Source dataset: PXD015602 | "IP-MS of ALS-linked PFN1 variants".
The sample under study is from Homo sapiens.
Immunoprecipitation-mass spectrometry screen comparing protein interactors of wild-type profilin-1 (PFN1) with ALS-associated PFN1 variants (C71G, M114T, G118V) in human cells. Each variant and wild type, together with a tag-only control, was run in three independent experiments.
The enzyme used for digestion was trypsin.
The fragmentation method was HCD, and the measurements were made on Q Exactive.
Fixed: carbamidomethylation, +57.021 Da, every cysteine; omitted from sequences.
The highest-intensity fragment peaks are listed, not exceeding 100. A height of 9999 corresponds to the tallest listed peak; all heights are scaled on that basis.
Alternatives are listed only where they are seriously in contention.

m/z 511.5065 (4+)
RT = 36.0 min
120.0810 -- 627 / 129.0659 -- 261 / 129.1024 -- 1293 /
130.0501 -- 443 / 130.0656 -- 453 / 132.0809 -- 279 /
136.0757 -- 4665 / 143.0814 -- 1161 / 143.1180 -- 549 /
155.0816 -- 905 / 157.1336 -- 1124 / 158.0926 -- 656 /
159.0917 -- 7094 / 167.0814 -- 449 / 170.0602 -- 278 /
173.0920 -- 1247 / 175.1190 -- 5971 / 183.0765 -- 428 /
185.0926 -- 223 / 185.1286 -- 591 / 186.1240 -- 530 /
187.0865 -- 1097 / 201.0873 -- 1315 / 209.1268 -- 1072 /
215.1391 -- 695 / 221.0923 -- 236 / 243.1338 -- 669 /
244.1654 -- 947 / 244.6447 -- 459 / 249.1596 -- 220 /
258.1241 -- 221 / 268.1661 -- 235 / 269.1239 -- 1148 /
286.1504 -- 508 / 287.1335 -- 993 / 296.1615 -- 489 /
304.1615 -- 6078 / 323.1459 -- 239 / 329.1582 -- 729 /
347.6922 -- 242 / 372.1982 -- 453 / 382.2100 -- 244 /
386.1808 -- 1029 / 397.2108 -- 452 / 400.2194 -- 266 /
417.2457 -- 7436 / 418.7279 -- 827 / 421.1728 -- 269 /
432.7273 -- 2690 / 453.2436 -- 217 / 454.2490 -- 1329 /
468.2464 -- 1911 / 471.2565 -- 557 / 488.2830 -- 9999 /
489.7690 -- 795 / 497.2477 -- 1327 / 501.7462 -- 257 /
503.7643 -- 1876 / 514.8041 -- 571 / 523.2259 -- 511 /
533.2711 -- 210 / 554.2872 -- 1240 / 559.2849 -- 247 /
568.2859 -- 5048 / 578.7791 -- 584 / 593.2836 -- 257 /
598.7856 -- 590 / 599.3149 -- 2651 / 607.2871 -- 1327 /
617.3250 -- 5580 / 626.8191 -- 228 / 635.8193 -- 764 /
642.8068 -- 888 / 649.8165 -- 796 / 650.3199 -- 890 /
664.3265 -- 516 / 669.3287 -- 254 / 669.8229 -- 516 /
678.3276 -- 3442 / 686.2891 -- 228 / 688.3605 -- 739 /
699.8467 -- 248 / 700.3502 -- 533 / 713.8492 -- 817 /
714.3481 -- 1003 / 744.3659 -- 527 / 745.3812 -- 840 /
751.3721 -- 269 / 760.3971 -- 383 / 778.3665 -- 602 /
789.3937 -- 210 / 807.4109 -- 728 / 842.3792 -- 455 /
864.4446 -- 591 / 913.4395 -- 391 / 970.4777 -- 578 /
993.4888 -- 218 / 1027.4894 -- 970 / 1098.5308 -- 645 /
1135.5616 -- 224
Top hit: AAWGKVGGHAAEYGAEALER - 99%
Chemical formula: C90H135N27O28
Monoisotopic mass: 2041.9970 Da
Mass error: -0.0 ppm
Share of listed intensity explained: 75%
Organism: Bos taurus
Precursor neutral mass: 2041.997 Da
Residues the ladder does not order: K5-H9
What each peak is: 175.1190 [y1], 304.1615 [y2], 417.2457 [y3], 209.1268 [y3++], 488.2830 [y4], 244.6447 [y4++], 617.3250 [y5], 688.3605 [y6], 745.3812 [y7], 143.0814 [b2], 329.1582 [b3], 386.1808 [b4], 864.4446 [b9], 432.7273 [b9++], 468.2464 [b10++], 503.7643 [b11++], 1135.5616 [b12], 568.2859 [b12++], 649.8165 [b13++], 678.3276 [b14++], 713.8492 [b15++], 778.3665 [b16++], 158.0926 [y1-NH3], 286.1504 [y2-H2O], 287.1335 [y2-NH3], 400.2194 [y3-NH3], 471.2565 [y4-NH3], 599.3149 [y5-H2O], 497.2477 [b5-NH3], 559.2849 [b12-H2O++], 669.3287 [b14-H2O++], 129.0659 [int GA], 157.1336 [int AL-CO], 173.0920 [int AE-CO], 183.0765 [int AE-H2O], 185.1286 [int AL], 186.1240 [int GK], 201.0873 [int AE], 215.1391 [int LE-CO], 221.0923 [int YG], 243.1338 [int LE], 258.1241 [int AW], 323.1459 [int GGHA], 421.1728 [int AEYG], 136.0757 [immonium Y], 159.0917 [immonium W], 650.3199 [b13++ 13C], 714.3481 [b15++ 13C]